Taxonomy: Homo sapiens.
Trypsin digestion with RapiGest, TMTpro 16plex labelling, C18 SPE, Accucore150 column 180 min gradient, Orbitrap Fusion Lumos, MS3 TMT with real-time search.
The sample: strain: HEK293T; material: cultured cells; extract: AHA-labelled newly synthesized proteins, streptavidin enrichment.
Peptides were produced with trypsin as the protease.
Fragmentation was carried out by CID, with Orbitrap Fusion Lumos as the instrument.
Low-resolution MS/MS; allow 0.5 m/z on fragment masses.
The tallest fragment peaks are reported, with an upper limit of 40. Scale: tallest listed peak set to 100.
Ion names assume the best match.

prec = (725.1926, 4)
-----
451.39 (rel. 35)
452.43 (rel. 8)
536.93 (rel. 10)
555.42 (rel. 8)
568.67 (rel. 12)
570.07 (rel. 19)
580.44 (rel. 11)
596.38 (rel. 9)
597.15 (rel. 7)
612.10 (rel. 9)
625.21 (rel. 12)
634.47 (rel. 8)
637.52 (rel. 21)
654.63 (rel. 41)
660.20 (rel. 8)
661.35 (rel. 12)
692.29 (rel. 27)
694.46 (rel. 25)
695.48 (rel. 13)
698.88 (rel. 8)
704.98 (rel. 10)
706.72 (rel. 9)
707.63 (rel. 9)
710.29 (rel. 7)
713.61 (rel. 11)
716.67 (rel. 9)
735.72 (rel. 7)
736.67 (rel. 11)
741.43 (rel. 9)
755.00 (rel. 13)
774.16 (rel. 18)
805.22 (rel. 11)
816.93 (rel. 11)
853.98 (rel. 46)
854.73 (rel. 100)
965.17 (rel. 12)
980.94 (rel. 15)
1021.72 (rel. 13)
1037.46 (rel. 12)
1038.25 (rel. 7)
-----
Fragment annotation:
853.98	b9²⁺
451.39	y1
694.46	y4
637.52	y3
980.94	b12²⁺
695.48	y4 iso1
1037.46	b13²⁺
580.44	y2
596.38	y9²⁺
452.43	y1 iso1
Proposed sequence: (+304.21)-LLK(+304.21)PFTWIVPGVLMGGEK(+304.21) 90%
Modified residues: a TMTpro tag on the N-terminus, a TMTpro tag on K3 and a TMTpro tag on K18; Molecular formula: C120[13C]21H228N24[15N]6O31S; Error: -0.7 ppm; Cleavages seen: 7 of 17; Protein's organism: Homo sapiens